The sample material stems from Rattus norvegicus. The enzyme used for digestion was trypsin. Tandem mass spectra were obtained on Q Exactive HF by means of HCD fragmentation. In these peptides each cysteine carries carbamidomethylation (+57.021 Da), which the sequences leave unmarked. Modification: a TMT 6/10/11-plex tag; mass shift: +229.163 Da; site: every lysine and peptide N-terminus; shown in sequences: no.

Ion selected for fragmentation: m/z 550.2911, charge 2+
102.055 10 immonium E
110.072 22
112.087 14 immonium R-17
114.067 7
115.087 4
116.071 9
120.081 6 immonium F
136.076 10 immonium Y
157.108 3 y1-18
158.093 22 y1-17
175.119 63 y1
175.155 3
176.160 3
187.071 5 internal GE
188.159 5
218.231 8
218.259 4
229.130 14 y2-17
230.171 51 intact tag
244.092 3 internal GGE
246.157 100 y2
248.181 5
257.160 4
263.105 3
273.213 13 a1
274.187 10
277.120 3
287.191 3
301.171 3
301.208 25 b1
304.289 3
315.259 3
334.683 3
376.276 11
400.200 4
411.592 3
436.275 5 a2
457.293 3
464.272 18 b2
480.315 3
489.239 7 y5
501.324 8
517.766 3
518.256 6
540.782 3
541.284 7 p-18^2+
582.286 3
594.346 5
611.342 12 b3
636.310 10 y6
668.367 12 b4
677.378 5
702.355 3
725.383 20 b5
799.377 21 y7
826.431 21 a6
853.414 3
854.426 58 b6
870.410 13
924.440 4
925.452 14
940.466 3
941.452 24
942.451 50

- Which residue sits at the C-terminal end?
  Arginine (R)

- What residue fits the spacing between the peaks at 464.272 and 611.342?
  That is a gap of 147.070, so it matches phenylalanine (F) (residue mass 147.068).

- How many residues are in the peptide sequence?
  Residue count: 8.

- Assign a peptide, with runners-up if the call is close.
  AYFGGEAR
Confidence: very strong

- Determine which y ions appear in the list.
  y1, y2, y5, y6 and y7.